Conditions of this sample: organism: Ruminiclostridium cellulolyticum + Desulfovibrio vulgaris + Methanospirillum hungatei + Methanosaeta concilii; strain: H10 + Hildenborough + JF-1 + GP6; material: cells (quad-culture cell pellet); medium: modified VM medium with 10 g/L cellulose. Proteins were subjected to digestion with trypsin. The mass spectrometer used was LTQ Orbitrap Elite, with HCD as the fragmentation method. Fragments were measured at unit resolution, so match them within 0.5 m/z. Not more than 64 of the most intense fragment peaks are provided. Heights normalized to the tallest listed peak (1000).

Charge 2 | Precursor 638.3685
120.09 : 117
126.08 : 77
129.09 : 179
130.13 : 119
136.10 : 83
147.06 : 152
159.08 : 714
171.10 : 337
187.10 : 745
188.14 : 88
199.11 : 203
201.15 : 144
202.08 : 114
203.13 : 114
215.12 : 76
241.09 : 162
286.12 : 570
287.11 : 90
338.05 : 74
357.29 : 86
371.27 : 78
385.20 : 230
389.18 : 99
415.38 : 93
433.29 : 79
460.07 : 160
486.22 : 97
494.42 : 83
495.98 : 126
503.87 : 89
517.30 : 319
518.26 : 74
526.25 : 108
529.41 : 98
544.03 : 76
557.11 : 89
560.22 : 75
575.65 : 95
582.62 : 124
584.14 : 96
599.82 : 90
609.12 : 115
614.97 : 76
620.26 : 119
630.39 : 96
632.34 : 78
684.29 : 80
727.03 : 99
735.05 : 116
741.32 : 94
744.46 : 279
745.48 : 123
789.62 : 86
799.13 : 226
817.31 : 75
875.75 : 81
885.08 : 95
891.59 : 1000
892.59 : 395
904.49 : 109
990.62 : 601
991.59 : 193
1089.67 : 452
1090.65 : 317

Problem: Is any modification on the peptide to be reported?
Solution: No reportable modification.

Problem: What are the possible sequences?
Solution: SVVVFNLGAELK (99%)

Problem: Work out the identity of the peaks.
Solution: Imm-F = 120.09; y(1)-H2O = 129.09; y(1) = 147.06; a(2) = 159.08; b(2) = 187.10; b(3) = 286.12; a(4) = 357.29; y(3)-H2O = 371.27; b(4) = 385.20; y(3) = 389.18; y(9)²⁺ = 495.98; y(5) = 517.30; y(5) iso1 = 518.26; y(6) = 630.39; y(7) = 744.46; y(7) iso1 = 745.48; y(8) = 891.59; y(8) iso1 = 892.59; y(9) = 990.62; y(9) iso1 = 991.59; y(10) = 1089.67; y(10) iso1 = 1090.65

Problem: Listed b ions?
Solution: b2, b3 and b4.